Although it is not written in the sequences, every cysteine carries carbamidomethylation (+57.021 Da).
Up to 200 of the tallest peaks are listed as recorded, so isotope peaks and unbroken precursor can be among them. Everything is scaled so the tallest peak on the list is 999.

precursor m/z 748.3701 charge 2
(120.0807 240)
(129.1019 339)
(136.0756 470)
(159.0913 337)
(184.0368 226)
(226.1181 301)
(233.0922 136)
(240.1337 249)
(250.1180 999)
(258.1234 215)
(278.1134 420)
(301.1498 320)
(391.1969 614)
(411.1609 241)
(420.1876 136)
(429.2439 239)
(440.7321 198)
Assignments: y3 +PGQ (301.1498), y4 +K (429.2439), b2 +NY (278.1134), b3 +L (391.1969), a2 (250.1180), internal AW (258.1234), internal YQQ (420.1876), imm. Y (136.0756), imm. W (159.0913)
Candidates:
1. NYLAWYQQKPGQ - 70%
2. another sequence or form - 30%
Precursor neutral mass: 1494.726 Da

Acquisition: Source species: Rattus norvegicus. Conditions of this sample: method: nanoLC-MS/MS, data-dependent acquisition, label-free. Enzymatic digestion was performed using trypsin.